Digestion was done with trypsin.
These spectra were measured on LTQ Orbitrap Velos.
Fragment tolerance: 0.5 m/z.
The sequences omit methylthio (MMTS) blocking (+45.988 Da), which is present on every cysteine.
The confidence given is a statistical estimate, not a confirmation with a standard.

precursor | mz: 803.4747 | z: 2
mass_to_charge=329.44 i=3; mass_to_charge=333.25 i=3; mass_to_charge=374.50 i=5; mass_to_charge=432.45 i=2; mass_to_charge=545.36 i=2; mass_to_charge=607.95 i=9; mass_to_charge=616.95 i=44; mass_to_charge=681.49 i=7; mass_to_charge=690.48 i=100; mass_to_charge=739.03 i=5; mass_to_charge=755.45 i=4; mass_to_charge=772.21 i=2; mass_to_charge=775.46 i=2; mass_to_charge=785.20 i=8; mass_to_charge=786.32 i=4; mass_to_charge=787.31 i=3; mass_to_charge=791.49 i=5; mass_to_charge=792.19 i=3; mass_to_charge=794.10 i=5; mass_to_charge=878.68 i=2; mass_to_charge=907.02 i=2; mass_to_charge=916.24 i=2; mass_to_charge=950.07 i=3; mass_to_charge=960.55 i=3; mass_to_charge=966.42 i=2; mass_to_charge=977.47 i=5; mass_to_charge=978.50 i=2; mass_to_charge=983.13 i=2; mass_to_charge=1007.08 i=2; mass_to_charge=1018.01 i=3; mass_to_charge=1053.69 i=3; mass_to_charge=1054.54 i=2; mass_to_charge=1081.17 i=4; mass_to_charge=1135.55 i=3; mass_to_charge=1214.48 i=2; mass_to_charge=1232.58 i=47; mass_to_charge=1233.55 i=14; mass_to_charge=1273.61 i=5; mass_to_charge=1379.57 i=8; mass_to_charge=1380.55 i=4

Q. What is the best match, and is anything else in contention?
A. {"IIFPGTGYIVLVWK": "99%"}

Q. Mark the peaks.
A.
| m/z | ion |
|---|---|
| 545.36 | y4 |
| 607.95 | y11-H2O²⁺ |
| 616.95 | y11²⁺ |
| 690.48 | y12²⁺ |
| 960.55 | y8-NH3 |
| 977.47 | y8 |
| 978.50 | y8 isotope |
| 1135.55 | y10 |
| 1232.58 | y11 |
| 1233.55 | y11 isotope |
| 1273.61 | b12 |
| 1379.57 | y12 |
| 1380.55 | y12 isotope |

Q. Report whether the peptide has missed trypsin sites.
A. Missed sites: 0.

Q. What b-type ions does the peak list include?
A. b12.

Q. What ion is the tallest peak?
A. m/z 690.48 is assigned as y12²⁺, that is, the last 12 residues (FPGTGYIVLVWK), charge 2+.